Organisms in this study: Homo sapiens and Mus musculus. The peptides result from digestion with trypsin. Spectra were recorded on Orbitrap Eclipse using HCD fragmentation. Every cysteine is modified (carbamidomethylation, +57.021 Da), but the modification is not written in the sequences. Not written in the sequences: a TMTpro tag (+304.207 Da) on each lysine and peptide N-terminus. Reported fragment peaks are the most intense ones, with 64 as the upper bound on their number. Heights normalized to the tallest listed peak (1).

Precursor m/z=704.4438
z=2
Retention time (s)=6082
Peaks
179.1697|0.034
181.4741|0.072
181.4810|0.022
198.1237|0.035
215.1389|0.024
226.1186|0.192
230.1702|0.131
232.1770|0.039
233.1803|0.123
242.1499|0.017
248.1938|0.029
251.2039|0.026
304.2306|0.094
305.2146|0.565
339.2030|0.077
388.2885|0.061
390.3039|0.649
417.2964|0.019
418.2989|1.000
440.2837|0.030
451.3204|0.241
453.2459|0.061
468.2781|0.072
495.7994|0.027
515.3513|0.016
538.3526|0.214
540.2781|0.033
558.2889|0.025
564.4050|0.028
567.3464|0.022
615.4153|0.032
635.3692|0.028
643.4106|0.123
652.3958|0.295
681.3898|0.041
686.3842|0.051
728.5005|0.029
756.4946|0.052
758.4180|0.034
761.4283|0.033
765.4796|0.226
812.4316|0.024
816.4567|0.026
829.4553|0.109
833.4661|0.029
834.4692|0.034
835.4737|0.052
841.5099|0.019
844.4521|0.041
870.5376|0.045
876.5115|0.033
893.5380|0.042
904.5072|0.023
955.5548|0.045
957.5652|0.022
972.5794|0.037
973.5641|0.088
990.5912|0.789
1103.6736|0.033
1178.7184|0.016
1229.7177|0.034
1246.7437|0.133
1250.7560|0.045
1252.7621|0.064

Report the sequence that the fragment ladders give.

Precursor: m/z 704.4438; charge: 2+; neutral mass: 1406.873 Da.

y ions, from the C-terminus, starting at water plus a proton (19.018):
y1 451.3204: +432.3026 = K(+304.21)
y2 538.3526: +87.0322 = S
y3 652.3958: +114.0432 = N
y4 765.4796: +113.0838 = L/I
y5 893.5380: +128.0584 = Q
y6 990.5912: +97.0532 = P
Remainder from the last y ion to MH+: 417.29 = L/I with the terminal +304.21

From a start of one proton (1.007), the b ions read from the N-terminal end:
b1 418.2989: +417.2916 = L/I with the terminal +304.21
b2 515.3513: +97.0524 = P
b3 643.4106: +128.0593 = Q
b4 756.4946: +113.0840 = L/I
b5 870.5376: +114.0430 = N
b6 957.5652: +87.0276 = S
MH+ minus water minus the last b ion: 432.30 = K(+304.21)

The matched peptide is LPQLNSK, calculated mass 1406.874 Da. The masses do not tell L from I, so that choice is not read from the ladders.

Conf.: highly likely, 95%
Assignments: {"198.1237": "int(PQ-CO)", "226.1186": "int(PQ)", "242.1499": "int(QL)", "305.2146": "whole tag", "339.2030": "int(PQL)", "390.3039": "a1", "418.2989": "b1", "451.3204": "y1", "453.2459": "int(PQLN)", "495.7994": "y6(2+)", "515.3513": "b2", "538.3526": "y2", "540.2781": "int(PQLNS)", "615.4153": "a3", "635.3692": "y3-NH3", "643.4106": "b3", "652.3958": "y3", "728.5005": "a4", "756.4946": "b4", "765.4796": "y4", "870.5376": "b5", "876.5115": "y5-NH3", "893.5380": "y5", "957.5652": "b6", "972.5794": "y6-H2O", "973.5641": "y6-NH3", "990.5912": "y6"}